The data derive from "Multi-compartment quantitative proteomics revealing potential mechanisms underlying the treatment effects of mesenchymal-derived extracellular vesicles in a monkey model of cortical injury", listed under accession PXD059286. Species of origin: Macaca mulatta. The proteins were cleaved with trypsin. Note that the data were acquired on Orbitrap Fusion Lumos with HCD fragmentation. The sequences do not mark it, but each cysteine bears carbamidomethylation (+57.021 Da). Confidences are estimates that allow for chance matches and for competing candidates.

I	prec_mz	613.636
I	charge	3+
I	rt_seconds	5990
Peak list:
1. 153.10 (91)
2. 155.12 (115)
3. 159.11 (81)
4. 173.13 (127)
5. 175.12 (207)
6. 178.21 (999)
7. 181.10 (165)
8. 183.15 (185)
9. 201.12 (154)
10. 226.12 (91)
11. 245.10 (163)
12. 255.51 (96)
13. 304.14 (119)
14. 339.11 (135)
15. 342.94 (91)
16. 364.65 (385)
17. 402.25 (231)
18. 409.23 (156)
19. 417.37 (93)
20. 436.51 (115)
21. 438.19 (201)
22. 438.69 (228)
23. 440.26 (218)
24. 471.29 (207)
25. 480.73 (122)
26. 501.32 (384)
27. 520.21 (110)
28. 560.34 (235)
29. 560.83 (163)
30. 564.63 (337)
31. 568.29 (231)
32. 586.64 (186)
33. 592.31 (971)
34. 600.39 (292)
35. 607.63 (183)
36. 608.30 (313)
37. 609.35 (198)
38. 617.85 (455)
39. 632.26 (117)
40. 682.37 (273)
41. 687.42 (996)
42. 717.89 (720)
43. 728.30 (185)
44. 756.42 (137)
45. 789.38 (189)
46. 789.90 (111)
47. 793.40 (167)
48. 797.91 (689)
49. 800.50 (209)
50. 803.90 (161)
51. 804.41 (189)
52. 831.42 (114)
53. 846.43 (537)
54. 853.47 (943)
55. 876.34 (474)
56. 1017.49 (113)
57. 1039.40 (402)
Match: RM[+15.9949]PCAEDYLSVVLNR (prob. 0.99)
Modifications: oxidation on M2; Formula: C77H127N23O25S2; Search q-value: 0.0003; Precursor neutral mass: 1837.886 Da; Residues the ladder does not order: R1-M2, P3-A5, E6-D7, L13-N14
Peak assignments: 175.12 = y1; 304.14 = b2; 402.25 = y3; 501.32 = y4; 520.21 = b8^2+; 592.31 = parent-CH4SO^3+; 600.39 = y5; 607.63 = parent-H2O^3+; 632.26 = b5; 687.42 = y6; 800.50 = y7; 876.34 = b7; 1039.40 = b8